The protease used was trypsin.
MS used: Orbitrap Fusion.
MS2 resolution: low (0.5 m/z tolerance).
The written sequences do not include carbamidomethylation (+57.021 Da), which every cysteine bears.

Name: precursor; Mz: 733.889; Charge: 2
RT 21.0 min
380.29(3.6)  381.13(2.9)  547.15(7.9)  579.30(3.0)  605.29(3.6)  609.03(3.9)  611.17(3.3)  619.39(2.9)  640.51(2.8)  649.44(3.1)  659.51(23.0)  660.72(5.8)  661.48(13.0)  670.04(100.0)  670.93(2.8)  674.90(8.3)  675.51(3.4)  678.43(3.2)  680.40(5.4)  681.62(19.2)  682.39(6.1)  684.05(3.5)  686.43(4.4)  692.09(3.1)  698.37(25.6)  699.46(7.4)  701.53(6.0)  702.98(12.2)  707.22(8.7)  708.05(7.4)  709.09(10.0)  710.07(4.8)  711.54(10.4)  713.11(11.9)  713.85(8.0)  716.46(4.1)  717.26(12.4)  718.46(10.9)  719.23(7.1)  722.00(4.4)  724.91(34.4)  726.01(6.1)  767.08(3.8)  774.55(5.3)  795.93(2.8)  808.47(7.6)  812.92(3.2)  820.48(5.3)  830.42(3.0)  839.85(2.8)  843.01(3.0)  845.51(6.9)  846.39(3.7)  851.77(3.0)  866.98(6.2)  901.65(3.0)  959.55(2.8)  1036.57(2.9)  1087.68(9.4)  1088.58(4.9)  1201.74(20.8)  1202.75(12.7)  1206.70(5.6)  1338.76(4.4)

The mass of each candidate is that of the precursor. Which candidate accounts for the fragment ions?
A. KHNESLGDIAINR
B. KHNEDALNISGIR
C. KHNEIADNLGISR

C = KHNEIADNLGISR. b and y ions matched to peaks: 7 for A, 8 for B and 10 for C.

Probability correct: 0.99
What each peak is:
b3	380.29
y6	659.51
y12 2+	670.04
b6-H2O	675.51
parent-H2O 2+	724.91
y7	774.55
b7	808.47
y8	845.51
y8 isotope	846.39
y10	1087.68
y10 isotope	1088.58
y11	1201.74
y11 isotope	1202.75
y12	1338.76